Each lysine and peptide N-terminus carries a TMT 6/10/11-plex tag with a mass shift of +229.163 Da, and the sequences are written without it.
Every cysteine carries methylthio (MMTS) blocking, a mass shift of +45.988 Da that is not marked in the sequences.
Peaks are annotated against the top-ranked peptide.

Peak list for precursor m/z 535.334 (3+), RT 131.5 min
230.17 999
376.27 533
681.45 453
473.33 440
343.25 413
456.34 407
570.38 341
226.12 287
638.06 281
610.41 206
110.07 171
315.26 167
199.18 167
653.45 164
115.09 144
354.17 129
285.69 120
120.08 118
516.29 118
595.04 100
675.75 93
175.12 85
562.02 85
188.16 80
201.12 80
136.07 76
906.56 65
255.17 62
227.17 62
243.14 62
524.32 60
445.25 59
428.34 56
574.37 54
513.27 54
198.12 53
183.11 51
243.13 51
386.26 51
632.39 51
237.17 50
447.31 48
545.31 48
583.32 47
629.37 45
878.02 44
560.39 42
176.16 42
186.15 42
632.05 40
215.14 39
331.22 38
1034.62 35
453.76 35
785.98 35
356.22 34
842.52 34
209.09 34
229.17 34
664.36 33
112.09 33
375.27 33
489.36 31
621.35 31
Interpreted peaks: 376.27 is y1; 473.33 is y2; 237.17 is y2++; 570.38 is y3; 285.69 is y3++; 343.25 is b1; 456.34 is b2; 610.41 is b4; 681.45 is b5; 906.56 is b7; 1034.62 is b8; 453.76 is y6-NH3++; 315.26 is a1; 428.34 is a2; 653.45 is a5; 198.12 is int. PQ-CO; 226.12 is int. PQ; 354.17 is int. PQQ; 230.17 is cleaved tag
Proposed peptide: LLPGAPQQPPK
P(correct): 0.99
Runners-up: none close
Modifications: only the fixed ones; Monoisotopic mass: 1602.9863 Da; Share of listed intensity explained: 62%; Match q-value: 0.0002; Observed mass: 1602.980 Da; Residues whose order the peaks leave open: P3-G4, P6-Q7

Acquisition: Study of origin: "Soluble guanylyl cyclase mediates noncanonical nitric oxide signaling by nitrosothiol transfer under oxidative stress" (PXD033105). The study covers Mus musculus and Rattus norvegicus. Cleaved with trypsin. Note that the instrument was Q Exactive HF.